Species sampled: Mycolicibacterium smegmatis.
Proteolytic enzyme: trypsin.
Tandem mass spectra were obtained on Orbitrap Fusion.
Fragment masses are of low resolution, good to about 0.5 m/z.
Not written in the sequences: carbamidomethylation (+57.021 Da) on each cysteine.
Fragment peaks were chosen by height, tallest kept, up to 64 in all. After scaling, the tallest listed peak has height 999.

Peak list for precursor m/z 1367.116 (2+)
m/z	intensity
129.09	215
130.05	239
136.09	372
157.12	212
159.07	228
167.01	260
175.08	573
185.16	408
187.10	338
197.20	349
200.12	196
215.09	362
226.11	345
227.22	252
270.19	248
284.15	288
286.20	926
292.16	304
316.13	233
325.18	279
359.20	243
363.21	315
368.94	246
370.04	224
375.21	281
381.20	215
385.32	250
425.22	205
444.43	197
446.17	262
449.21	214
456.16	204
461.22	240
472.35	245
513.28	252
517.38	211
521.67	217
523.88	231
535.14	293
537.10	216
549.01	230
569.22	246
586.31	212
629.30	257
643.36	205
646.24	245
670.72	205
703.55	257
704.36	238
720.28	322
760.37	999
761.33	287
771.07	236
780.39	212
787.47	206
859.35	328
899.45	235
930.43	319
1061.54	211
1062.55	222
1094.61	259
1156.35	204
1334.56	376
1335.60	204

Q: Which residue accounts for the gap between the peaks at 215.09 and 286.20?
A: It works out to 71.11, which fits alanine (A) (residue mass 71.04).

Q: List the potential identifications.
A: {"DVAYQATTTDFWGSMEAVGGPSTWR": 0.99}

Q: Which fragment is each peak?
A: 136.09 imm. Y | 157.12 y1-H2O | 159.07 imm. W | 175.08 y1 | 187.10 a2 | 215.09 b2 | 286.20 b3 | 449.21 b4 | 629.30 y5-NH3 | 646.24 y5 | 760.37 y7 | 761.33 y7 isotope | 859.35 y8 | 930.43 y9 | 1334.56 y13 | 1335.60 y13 isotope